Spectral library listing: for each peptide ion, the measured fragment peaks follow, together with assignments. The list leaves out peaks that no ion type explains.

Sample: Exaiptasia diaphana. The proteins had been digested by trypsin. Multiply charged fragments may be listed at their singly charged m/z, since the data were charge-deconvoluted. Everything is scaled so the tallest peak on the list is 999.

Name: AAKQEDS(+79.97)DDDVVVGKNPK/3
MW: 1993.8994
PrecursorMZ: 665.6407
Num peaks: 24
115.09 35 a2
129.10 999 y1-H2O
130.09 35 y1-NH3
143.08 24 b2
147.11 126 y1
186.12 90 int GK
226.16 122 y2-H2O
231.06 36 int DD
244.17 224 y2
271.18 29 b3
300.17 26 int GKN
321.70 52 y6++
358.21 235 y3
399.24 304 b4
486.30 29 y4
528.28 45 b5
543.33 610 y5
642.40 929 y6
643.30 65 b6
668.26 209 b12-H2O++
741.47 551 y7
1057.41 478 b10-H3PO4
1155.39 231 b10
1255.56 24 b12-H3PO4
Match probability: 99%

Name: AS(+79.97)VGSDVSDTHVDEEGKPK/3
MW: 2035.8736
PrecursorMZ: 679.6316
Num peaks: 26
110.07 17 imm(H)
129.10 72 y1-H2O
147.11 17 y1
226.15 15 y2-H2O
239.04 28 b2
240.13 86 b3-H3PO4
244.13 16 int VGS
244.17 137 y2
297.16 15 b4-H3PO4
429.28 11 y4
499.22 14 b6-H3PO4
519.73 31 b11-H3PO4++
519.77 12 y9++
687.36 12 y6
711.85 11 y13-H2O++
802.39 79 y7
813.37 15 y15-NH3++
901.46 58 y8
1139.57 148 y10
1341.62 202 y12
1440.70 167 y13
1555.72 185 y14
1642.76 189 y15
1681.77 125 y16-H2O
1699.78 999 y16
1798.84 79 y17
Match probability: 98%

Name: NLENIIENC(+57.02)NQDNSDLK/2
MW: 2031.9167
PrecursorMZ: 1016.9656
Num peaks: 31
129.10 23 y1-H2O
147.11 39 y1
200.14 276 a2
211.11 36 b2-NH3
228.13 353 b2
244.09 75 int EN
260.20 70 y2
339.16 38 b3-H2O
357.18 281 b3
375.22 41 y3
454.19 72 b4-NH3
462.26 40 y4
470.26 67 int LENI
471.22 312 b4
556.31 74 a5
567.28 168 b5-NH3
576.30 116 y5
584.30 445 b5
691.33 86 y6
697.39 59 b6
819.39 54 y7
933.43 131 y8
1093.46 123 y9
1190.48 73 y10-NH3
1207.50 556 y10
1318.52 215 y11-H2O
1336.54 999 y11
1432.60 103 y12-NH3
1449.63 989 y12
1562.70 99 y13
1805.78 45 y15
Match probability: 99%

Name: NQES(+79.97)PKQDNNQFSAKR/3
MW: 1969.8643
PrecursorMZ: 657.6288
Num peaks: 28
112.09 53 imm(R-NH3)
120.08 126 imm(F)
175.12 437 y1
215.12 30 a2
226.08 227 b2-NH3
226.16 61 int PK
231.15 28 y4++
243.11 273 b2
303.21 45 y2
359.71 36 y6-H2O++
360.20 31 y6-NH3++
374.25 72 y3
441.17 23 b4-H3PO4
461.28 584 y4
504.22 35 int NNQF
604.30 28 y10++
608.35 999 y5
719.39 148 y6-NH3
736.41 233 y6
794.38 23 b7-H3PO4
833.43 44 y7-NH3
850.46 100 y7
964.50 86 y8
1079.53 105 y9
1190.56 93 y10-NH3
1207.58 144 y10
1432.74 140 y12
1630.80 66 y14-H3PO4
Match probability: 99%